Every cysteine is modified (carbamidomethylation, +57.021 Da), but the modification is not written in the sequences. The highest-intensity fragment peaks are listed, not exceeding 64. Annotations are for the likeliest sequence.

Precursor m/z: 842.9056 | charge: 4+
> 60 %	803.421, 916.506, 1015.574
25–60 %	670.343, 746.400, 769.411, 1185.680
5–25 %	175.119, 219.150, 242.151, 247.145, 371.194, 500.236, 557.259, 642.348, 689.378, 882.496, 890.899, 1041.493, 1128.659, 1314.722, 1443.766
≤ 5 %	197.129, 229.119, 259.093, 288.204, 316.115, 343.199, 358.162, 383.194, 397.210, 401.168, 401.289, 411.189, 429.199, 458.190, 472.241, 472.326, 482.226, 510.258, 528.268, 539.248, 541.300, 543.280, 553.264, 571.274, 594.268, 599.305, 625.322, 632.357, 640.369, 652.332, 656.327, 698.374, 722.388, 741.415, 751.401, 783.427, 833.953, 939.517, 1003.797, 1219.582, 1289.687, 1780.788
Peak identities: 890.899: y16^2 | 219.150: a2 | 1041.493: y30^3 | 247.145: b2 | 1003.797: y29^3 | 594.268: y16^3 | 397.210: y3 | 1219.582: y11 | 1780.788: y16
Likeliest peptide: FVLSGNLHGGSVVASYPFDDSPDHMATGIYSK, tentative, 60%

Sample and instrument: The analysed material came from Cricetulus griseus. Conditions of this sample: strain: CHO-K1GS (non-antibody producing); material: cell pellet; medium: CD FortiCHO with 4 mM L-glutamine; treatment: cycloheximide before harvest; dose: 100 µg/ml for 5 min; time: 96 h (exponential phase). The peptides result from digestion with trypsin. Recorded with HCD fragmentation (instrument: Orbitrap Eclipse).